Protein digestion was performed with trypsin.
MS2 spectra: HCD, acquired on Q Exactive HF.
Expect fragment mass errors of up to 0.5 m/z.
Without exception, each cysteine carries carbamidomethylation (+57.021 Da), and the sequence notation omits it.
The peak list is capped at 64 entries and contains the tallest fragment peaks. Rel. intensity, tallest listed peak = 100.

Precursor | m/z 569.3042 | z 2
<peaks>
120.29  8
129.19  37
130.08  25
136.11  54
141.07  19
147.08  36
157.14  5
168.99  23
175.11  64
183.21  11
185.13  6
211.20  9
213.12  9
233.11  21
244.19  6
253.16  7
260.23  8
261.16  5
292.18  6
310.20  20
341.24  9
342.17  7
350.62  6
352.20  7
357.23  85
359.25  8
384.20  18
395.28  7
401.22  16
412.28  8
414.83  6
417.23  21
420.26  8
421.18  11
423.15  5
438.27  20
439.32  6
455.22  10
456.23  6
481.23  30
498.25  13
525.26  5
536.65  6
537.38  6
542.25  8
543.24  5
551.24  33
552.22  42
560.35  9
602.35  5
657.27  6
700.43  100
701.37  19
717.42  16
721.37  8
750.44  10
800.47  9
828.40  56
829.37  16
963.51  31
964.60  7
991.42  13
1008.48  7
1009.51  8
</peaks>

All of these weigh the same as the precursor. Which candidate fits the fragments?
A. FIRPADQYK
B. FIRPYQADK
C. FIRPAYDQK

FIRPADQYK, listed as A. Matched fragment ions of the b and y series: 11 for A, 7 for B and 6 for C.

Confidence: very strong
Identified fragments: {"136.11": "immonium Y", "147.08": "y1", "233.11": "a2", "261.16": "b2", "292.18": "y2-H2O", "310.20": "y2", "350.62": "b6 2+", "417.23": "b3", "420.26": "y3-H2O", "421.18": "y3-NH3", "438.27": "y3", "560.35": "parent-H2O 2+", "700.43": "b6", "701.37": "b6 isotope", "721.37": "y6", "828.40": "b7", "829.37": "b7 isotope", "991.42": "b8"}